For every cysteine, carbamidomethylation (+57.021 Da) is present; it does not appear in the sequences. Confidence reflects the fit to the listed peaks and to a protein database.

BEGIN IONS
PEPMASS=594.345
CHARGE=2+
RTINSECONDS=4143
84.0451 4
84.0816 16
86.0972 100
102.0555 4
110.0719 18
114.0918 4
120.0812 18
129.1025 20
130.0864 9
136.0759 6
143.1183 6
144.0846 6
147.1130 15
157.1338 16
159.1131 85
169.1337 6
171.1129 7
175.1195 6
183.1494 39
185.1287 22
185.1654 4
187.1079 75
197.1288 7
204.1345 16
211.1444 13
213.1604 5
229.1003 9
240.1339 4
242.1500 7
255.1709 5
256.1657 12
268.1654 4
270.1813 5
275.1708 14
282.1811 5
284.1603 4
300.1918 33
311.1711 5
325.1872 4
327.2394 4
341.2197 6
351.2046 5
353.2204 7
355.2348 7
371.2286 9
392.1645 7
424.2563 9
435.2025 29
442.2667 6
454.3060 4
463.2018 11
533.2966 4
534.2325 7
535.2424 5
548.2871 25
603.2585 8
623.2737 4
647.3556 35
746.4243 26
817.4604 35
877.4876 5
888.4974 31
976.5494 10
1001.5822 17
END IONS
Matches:
- SVLAAVVLCAGK (near certain, 99%)
Modifications: only the fixed ones | Molecular formula: C52H94N14O15S | Theoretical neutral mass: 1186.6744 Da | Matched intensity: 75% | Cleavages seen: 10 of 11 | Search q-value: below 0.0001 | Measured neutral mass: 1186.675 Da | Order not shown by the fragments: S1-V2
Peak annotations:
ion	m/z
y1	147.1130
y2	204.1345
y3	275.1708
y4	435.2025
y5	548.2871
y6	647.3556
y7	746.4243
y8	817.4604
y9	888.4974
y10	1001.5822
b2	187.1079
b3	300.1918
b4	371.2286
b5	442.2667
y1-18	129.1025
y1-17	130.0864
b3-18	282.1811
b4-18	353.2204
b5-18	424.2563
a2	159.1131
internal AV-28	143.1183
internal LA-28	157.1338
internal AV	171.1129
internal LA	185.1287
internal VL-28	185.1654
internal VL	213.1604
internal AAV	242.1500
internal LAA	256.1657
internal AVV	270.1813
internal AAVV	341.2197
internal VLAA	355.2348
K-17 immonium	84.0816
L/I immonium	86.0972

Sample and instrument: Taxon: Myxococcus xanthus DK 1622. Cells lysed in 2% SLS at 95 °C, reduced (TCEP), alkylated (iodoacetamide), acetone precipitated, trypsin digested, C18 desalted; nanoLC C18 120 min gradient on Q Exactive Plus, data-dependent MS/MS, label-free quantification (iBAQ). The sample: strain: DK1622 derivative. Proteins were proteolysed with trypsin.